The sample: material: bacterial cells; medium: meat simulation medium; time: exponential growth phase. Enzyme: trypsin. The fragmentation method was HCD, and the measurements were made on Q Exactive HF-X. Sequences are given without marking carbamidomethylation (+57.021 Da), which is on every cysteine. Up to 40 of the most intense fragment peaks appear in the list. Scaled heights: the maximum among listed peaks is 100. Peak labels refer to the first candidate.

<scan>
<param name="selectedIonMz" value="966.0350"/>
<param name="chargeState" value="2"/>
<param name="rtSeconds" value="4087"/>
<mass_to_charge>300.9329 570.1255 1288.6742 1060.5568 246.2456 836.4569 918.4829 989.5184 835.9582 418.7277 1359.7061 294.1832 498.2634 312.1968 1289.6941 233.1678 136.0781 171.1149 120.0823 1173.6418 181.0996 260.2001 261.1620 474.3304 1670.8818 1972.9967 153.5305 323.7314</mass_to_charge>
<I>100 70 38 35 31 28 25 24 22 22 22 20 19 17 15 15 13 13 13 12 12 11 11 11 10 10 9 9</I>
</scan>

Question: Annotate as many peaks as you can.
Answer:
y2	260.2001
y4	474.3304
y8	918.4829
y9	989.5184
y10	1060.5568
y11	1173.6418
y12	1288.6742
y13	1359.7061
y16	1670.8818
y16(2+)	835.9582
b2	261.1620
a2	233.1678
imm(F)	120.0823
y16(2+) M+1	836.4569

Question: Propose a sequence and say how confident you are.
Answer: LFPTIADLAAAEEDTLLK
How sure: 99%

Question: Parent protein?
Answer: Adenine DNA glycosylase (mutY, A0AAW9K2V3, Carnobacterium maltaromaticum), residues 77 to 94.

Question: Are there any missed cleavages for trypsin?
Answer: Zero missed sites.

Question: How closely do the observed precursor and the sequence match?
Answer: By calculation the m/z is 966.0222, which means an error of +13.2 ppm.

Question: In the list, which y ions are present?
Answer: y2, y4, y8, y9, y10, y11, y12, y13 and y16.